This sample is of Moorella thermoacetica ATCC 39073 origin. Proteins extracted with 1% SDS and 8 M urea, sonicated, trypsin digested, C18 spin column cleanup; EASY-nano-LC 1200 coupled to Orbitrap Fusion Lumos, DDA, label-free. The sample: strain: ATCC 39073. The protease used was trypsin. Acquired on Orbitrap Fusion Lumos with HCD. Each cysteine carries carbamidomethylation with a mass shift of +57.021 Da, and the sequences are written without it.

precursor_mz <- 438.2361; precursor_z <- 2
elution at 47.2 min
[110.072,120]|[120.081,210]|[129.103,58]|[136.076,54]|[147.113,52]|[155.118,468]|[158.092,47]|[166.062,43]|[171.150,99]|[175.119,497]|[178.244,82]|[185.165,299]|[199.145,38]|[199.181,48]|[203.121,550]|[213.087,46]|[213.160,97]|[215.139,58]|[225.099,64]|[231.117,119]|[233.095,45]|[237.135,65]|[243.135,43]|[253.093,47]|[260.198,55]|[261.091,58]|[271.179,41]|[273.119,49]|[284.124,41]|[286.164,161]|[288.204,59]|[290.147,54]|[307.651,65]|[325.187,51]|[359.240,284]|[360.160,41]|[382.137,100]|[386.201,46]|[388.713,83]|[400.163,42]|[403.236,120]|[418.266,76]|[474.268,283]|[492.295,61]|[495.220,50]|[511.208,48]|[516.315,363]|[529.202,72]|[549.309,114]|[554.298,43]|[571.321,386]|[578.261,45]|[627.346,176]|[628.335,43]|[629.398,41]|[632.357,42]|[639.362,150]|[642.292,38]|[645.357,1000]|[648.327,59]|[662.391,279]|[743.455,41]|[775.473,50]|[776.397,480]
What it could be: {"VMELLDR": "75%", "VMELIDR": "20%"}
Mass alone cannot separate the I and L versions.
Matched peaks for the first candidate:
[110.072,120] unknown|[120.081,210] unknown|[129.103,58] unknown|[136.076,54] unknown|[147.113,52] unknown|[155.118,468] unknown|[158.092,47] y1-NH3|[166.062,43] unknown|[171.150,99] unknown|[175.119,497] y1|[178.244,82] unknown|[185.165,299] unknown|[199.145,38] unknown|[199.181,48] unknown|[203.121,550] a2|[213.087,46] unknown|[213.160,97] unknown|[215.139,58] internal EL-CO|[225.099,64] unknown|[231.117,119] b2|[233.095,45] internal ME-CO|[237.135,65] unknown|[243.135,43] internal EL|[253.093,47] unknown|[260.198,55] unknown|[261.091,58] internal ME|[271.179,41] unknown|[273.119,49] y2-NH3|[284.124,41] unknown|[286.164,161] unknown|[288.204,59] unknown|[290.147,54] y2|[307.651,65] unknown|[325.187,51] unknown|[359.240,284] unknown|[360.160,41] b3|[382.137,100] unknown|[386.201,46] y3-NH3|[388.713,83] unknown|[400.163,42] unknown|[403.236,120] unknown|[418.266,76] unknown|[474.268,283] unknown|[492.295,61] unknown|[495.220,50] unknown|[511.208,48] unknown|[516.315,363] y4|[529.202,72] unknown|[549.309,114] unknown|[554.298,43] unknown|[571.321,386] unknown|[578.261,45] unknown|[627.346,176] y5-H2O|[628.335,43] y5-NH3|[629.398,41] unknown|[632.357,42] unknown|[639.362,150] unknown|[642.292,38] unknown|[645.357,1000] y5|[648.327,59] unknown|[662.391,279] unknown|[743.455,41] unknown|[775.473,50] unknown|[776.397,480] y6
Looks chimeric with: FDHELTPDALR/3 at m/z 438.55, with 288.204 [y2]; 359.240 [y3]; 400.163 [b3]; 474.268 [y4]; 529.202 [b4]; 571.321 [y5]; 642.292 [b5]